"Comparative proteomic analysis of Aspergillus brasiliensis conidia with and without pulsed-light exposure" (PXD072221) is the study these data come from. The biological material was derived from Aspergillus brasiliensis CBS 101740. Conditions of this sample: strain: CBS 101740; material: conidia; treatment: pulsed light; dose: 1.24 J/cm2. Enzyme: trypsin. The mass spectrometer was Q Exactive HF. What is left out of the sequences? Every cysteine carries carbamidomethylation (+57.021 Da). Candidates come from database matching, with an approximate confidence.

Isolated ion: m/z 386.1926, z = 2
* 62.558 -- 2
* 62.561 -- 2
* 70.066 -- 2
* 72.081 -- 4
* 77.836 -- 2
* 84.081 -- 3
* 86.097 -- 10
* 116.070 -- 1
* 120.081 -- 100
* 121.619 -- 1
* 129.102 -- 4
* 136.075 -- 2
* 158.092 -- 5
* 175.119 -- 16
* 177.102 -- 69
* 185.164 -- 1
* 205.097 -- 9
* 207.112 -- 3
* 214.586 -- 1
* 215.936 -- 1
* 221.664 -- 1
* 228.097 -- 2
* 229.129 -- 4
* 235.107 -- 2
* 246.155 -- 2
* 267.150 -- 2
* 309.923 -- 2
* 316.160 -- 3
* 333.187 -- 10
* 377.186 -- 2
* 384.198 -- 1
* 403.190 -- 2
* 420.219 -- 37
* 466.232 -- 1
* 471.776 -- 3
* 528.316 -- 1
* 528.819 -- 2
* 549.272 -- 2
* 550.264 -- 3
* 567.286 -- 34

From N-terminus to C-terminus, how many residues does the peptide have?
Residue count: 7.

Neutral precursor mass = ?
By the relation M = (m/z − 1.00728) × 2, M is 770.371 Da.

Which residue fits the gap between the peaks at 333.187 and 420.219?
The distance between the peaks is 87.032, which fits the residue mass of serine (S), 87.032.

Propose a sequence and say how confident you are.
  GFFSSAR, probability 99%

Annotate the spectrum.
imm(F) = 120.081 | y1-NH3 = 158.092 | y1 = 175.119 | a2 = 177.102 | b2 = 205.097 | FS-CO internal = 207.112 | y2-NH3 = 229.129 | FS internal = 235.107 | y2 = 246.155 | y3-NH3 = 316.160 | y3 = 333.187 | parent-H2O^2 = 377.186 | y4-NH3 = 403.190 | y4 = 420.219 | y5-H2O = 549.272 | y5-NH3 = 550.264 | y5 = 567.286

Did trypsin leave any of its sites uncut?
No missed cleavages.

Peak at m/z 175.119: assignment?
The peak at m/z 175.119 is assigned to y1, which represents the last residue (R), charge 1+.